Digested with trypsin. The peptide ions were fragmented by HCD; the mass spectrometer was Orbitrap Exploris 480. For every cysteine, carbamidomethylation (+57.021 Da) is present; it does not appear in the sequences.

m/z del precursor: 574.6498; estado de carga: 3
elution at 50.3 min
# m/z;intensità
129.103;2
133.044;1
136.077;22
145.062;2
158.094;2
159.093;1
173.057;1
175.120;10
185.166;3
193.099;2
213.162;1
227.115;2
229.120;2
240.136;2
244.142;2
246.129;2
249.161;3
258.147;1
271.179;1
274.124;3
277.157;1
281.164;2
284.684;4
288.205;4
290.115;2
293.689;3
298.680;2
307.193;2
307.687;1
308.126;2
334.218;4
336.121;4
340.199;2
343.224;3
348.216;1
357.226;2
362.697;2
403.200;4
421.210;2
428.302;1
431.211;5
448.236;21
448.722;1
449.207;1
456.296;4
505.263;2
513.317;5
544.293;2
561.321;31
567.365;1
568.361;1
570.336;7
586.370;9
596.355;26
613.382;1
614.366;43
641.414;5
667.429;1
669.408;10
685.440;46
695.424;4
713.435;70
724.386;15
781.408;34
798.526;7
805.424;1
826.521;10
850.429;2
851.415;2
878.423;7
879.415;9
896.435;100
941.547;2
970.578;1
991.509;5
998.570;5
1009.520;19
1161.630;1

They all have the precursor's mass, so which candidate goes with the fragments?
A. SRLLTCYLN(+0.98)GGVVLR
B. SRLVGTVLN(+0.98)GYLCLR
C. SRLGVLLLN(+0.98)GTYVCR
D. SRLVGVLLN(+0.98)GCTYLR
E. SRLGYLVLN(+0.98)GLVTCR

The answer is B. Matched ions (b and y): 4 for A, 23 for B, 4 for C, 6 for D and 3 for E.

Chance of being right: 0.99
Fragment annotation: 133.044 is imm C(cam), 136.077 is imm Y, 145.062 is internal N(+0.98)G-CO, 158.094 is y_1-NH3, 173.057 is internal N(+0.98)G, 175.120 is y_1, 185.166 is internal LV-CO, 213.162 is internal LV, 227.115 is b_2-NH3, 229.120 is internal LN(+0.98), 240.136 is internal VGT-H2O, 244.142 is b_2, 246.129 is internal LC-CO, 249.161 is internal YL-CO, 258.147 is internal VGT, 271.179 is y_2-NH3, 274.124 is internal LC, 277.157 is internal YL, 281.164 is y_4 2+, 288.205 is y_2, 298.680 is b_6-H2O 2+, 307.687 is b_6 2+, 336.121 is internal N(+0.98)GY, 340.199 is b_3-NH3, 348.216 is b_7-H2O 2+, 357.226 is b_3, 362.697 is y_5 2+, 428.302 is a_4, 431.211 is y_3-NH3, 448.236 is y_3, 448.722 is y_7 2+, 449.207 is internal LN(+0.98)GY, 456.296 is b_4, 505.263 is y_8 2+, 513.317 is b_5, 544.293 is y_4-NH3, 561.321 is y_4, 586.370 is a_6, 596.355 is b_6-H2O, 614.366 is b_6, 685.440 is a_7, 695.424 is b_7-H2O, 713.435 is b_7, 724.386 is y_5, 781.408 is y_6, 798.526 is a_8, 826.521 is b_8, 879.415 is y_7-NH3, 896.435 is y_7, 941.547 is b_9, 970.578 is a_10, 998.570 is b_10, 1009.520 is y_8, 1161.630 is b_11